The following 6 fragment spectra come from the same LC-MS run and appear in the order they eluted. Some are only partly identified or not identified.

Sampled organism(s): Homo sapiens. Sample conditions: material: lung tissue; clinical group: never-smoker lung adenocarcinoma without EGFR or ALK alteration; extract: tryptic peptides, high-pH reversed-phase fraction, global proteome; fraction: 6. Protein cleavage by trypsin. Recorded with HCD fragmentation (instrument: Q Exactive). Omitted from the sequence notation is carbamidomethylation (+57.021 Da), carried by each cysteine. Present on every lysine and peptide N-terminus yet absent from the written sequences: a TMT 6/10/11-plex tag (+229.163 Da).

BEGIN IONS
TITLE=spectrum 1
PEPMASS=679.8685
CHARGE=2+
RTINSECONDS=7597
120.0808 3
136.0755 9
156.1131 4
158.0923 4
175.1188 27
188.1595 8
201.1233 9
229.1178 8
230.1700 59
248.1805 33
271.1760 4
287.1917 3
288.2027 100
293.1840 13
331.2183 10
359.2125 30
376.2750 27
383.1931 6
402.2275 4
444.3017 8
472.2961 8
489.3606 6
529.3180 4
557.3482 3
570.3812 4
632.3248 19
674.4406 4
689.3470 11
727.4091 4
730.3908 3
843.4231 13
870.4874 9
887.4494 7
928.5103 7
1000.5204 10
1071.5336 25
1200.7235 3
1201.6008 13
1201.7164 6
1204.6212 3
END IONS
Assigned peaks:
158.0923 y1-NH3
175.1188 y1
201.1233 int ID-CO
229.1178 int ID
230.1700 whole tag
271.1760 y2-NH3
288.2027 y2
331.2183 a1
359.2125 b1
383.1931 int PGID
444.3017 a2
472.2961 b2
632.3248 b3
689.3470 b4
727.4091 y7
843.4231 b6
1000.5204 y9
1071.5336 b8
Match: EICGPGIDIR
Certainty: 0.99

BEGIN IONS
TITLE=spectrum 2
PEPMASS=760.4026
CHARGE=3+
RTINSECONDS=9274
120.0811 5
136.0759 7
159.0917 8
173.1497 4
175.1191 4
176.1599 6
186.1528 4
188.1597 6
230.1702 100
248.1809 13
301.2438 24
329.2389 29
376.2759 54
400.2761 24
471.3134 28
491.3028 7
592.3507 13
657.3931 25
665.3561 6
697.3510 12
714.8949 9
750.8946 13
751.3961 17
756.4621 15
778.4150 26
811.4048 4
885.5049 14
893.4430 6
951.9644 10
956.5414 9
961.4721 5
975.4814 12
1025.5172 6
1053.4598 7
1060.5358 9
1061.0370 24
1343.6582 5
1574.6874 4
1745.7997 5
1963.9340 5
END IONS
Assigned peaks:
159.0917 imm(W)
230.1702 whole tag
301.2438 a1
329.2389 b1
376.2759 y1
400.2761 b2
471.3134 b3
491.3028 y2
592.3507 y3
657.3931 b4
697.3510 y10²⁺
750.8946 b11²⁺
751.3961 b11²⁺ isotope
756.4621 b5
778.4150 y5
811.4048 y12²⁺
885.5049 b6
893.4430 y6
951.9644 b15²⁺
956.5414 b7
975.4814 y15²⁺
Match: VAAWVEALRCDGETDK picked at isotope +1
Certainty: 0.99

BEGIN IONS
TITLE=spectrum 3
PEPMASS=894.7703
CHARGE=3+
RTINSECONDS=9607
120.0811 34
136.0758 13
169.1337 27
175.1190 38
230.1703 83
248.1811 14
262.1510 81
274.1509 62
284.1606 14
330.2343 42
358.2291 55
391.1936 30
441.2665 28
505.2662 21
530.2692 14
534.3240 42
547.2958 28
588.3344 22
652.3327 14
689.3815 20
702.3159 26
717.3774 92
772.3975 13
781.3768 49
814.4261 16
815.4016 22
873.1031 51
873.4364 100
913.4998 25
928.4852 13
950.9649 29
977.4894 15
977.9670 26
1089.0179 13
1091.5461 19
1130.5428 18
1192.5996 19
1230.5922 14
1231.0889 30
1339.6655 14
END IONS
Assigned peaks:
120.0811 imm(F)
136.0758 imm(Y)
175.1190 y1
230.1703 whole tag
262.1510 y2
274.1509 y4²⁺
284.1606 int PVS
330.2343 a1
358.2291 b1
391.1936 y3
441.2665 b2-CH4SO
505.2662 b2
530.2692 y4-NH3
547.2958 y4
588.3344 b3-CH4SO
652.3327 b3
702.3159 y6-NH3
717.3774 b4-CH4SO
781.3768 b4
814.4261 b5-CH4SO
815.4016 y7-NH3
873.1031 prec-CH4SO³⁺
873.4364 prec-CH4SO³⁺ isotope
913.4998 b6-CH4SO
928.4852 y8-NH3
950.9649 y16²⁺
977.4894 b6
1089.0179 y18²⁺
1091.5461 y9-NH3
1192.5996 y10-NH3
1339.6655 y11-NH3
Match: QM[Oxidation]FEPVSCTFTYLLGDRESR picked at isotope +1
Certainty: 0.90

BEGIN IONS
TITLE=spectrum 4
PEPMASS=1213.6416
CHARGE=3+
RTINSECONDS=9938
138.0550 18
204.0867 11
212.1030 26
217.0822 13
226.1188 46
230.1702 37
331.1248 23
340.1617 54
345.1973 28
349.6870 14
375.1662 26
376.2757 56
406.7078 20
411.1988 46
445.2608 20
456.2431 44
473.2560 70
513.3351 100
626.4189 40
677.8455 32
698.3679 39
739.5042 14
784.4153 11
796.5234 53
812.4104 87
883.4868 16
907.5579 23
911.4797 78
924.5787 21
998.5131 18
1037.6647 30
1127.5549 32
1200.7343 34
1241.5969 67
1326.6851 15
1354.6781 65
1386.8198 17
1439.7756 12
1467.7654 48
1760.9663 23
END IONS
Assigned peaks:
212.1030 int PN
217.0822 int SE
226.1188 int QP
230.1702 whole tag
331.1248 int SEN
340.1617 int PQN
345.1973 b1
375.1662 int PNY
376.2757 y1
411.1988 int PQNA
445.2608 a2
473.2560 b2
513.3351 y2
626.4189 y3
698.3679 b4
739.5042 y4
784.4153 a5
796.5234 y5
812.4104 b5
883.4868 a6
907.5579 y6-NH3
911.4797 b6
924.5787 y6
998.5131 b7
1037.6647 y7
1127.5549 b8
1200.7343 y8
1241.5969 b9
1326.6851 a10
1354.6781 b10
1386.8198 y9
1439.7756 a11
1467.7654 b11
1760.9663 y12
Match: DQPQNVSENLLPQNAPNYWYLQGLIHK picked at isotope +1
Certainty: 0.80
Also possible: DQPQNVSENLLPQN[Deamidated]APNYWYLQGLIHK, 0.10
The extra dalton could be deamidation or an isotope peak.

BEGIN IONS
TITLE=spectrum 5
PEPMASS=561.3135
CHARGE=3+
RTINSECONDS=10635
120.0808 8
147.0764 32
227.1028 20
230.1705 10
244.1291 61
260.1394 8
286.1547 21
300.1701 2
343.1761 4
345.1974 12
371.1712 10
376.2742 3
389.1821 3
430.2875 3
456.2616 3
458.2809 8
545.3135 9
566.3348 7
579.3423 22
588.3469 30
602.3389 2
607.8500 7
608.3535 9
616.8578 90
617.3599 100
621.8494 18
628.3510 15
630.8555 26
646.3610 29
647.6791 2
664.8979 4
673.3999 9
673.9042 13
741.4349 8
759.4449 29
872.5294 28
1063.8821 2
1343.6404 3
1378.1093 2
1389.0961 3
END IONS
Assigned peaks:
120.0808 imm(F)
147.0764 y1
227.1028 y2-NH3
230.1705 whole tag
244.1291 y2
345.1974 b1
430.2875 a2
458.2809 b2
545.3135 b3
628.3510 b4-H2O
646.3610 b4
741.4349 b5-H2O
759.4449 b5
872.5294 b6
Match: DLSTLLTM[Oxidation]FGLPQ picked at isotope +1
Certainty: 0.90

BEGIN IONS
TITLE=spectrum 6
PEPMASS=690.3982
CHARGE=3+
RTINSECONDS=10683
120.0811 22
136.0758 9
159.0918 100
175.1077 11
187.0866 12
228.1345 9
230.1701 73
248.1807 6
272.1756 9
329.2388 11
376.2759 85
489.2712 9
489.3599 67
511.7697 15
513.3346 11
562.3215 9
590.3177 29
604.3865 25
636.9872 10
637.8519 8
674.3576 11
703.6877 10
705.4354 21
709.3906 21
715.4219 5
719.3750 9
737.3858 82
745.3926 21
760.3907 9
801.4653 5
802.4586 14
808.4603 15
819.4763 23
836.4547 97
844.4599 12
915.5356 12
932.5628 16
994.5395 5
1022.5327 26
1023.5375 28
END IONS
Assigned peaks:
120.0811 imm(F)
159.0918 imm(W)
228.1345 int LN
230.1701 whole tag
329.2388 b1
376.2759 y1
489.2712 b2
489.3599 y2
562.3215 a3
590.3177 b3
604.3865 y3
705.4354 y4
709.3906 a4
719.3750 b4-H2O
737.3858 b4
801.4653 y5-H2O
802.4586 y5-NH3
808.4603 a5
819.4763 y5
836.4547 b5
915.5356 y6-NH3
932.5628 y6
994.5395 a6
1022.5327 b6
1023.5375 b6 isotope
Match: VCTFVWILNTDLK picked at isotope +2
Certainty: 0.99